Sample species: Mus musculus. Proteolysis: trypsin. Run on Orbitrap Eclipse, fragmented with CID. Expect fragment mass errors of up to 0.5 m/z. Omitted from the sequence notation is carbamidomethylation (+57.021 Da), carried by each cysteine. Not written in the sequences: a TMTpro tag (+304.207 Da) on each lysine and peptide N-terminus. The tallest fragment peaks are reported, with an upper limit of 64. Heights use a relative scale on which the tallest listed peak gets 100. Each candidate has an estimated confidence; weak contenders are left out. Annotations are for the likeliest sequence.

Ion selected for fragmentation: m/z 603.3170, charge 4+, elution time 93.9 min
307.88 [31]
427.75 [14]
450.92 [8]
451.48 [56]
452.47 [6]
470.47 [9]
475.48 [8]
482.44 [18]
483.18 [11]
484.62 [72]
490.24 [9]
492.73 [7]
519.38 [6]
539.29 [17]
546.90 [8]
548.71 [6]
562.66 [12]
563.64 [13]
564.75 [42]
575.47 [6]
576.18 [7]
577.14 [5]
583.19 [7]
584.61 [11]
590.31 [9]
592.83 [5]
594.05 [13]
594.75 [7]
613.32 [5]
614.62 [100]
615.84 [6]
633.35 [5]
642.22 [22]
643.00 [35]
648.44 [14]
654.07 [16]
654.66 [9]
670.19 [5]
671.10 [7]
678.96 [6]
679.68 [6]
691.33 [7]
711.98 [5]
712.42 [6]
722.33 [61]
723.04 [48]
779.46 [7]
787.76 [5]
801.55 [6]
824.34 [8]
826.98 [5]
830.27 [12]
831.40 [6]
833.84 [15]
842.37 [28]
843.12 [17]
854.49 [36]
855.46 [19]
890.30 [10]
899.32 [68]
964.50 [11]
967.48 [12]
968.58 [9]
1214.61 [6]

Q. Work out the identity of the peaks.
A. 451.48 is y1 +K; 614.62 is y2 +Y; 307.88 is y2^2; 642.22 is y8^2; 722.33 is y9^2 +C; 519.38 is b2 +IT; 691.33 is b4 +GD; 854.49 is b5 +Y; 967.48 is b6 +L; 484.62 is b6^2; 564.75 is b7^2 +C; 1214.61 is b8 +S; 842.37 is b12^2; 899.32 is b13^2 +I; 711.98 is b10-H2O^2; 890.30 is b13-H2O^2; 452.47 is y1+i; 855.46 is b5+i; 968.58 is b6+i

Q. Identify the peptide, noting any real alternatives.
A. ITGDYLCSPEENIYK (very strong)

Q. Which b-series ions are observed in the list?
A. b2, b4, b5, b6, b7, b8, b12 and b13.

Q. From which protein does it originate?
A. Protein unc-119 homolog A (Unc119, Q9Z2R6), residues 71 to 85.